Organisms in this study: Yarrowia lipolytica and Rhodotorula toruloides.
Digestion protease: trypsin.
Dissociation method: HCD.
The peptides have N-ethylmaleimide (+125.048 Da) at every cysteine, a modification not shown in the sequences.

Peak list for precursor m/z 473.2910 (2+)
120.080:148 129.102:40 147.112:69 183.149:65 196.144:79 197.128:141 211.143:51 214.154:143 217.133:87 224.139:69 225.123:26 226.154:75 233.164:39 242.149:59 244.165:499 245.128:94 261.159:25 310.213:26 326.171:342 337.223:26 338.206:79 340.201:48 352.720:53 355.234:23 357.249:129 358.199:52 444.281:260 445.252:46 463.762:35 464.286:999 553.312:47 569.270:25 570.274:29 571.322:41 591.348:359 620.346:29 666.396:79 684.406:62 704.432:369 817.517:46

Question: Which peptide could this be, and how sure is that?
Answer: QLLFSLPK
Confidence: 99%

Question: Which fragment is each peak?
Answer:
imm F 120.08
y1-H2O 129.10
y1 147.11
int. LP-CO 183.15
int. LP 211.14
a2 214.15
b2-H2O 224.14
b2-NH3 225.12
y2-H2O 226.15
int. LF-CO 233.16
b2 242.15
y2 244.17
int. LF 261.16
b3-H2O 337.22
b3-NH3 338.21
y6^2+ 352.72
b3 355.23
y3 357.25
y4 444.28
p-H2O^2+ 464.29
b5-H2O 571.32
y5 591.35
b6-H2O 684.41
y6 704.43
y7 817.52

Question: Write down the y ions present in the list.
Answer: y1, y2, y3, y4, y5, y6 and y7.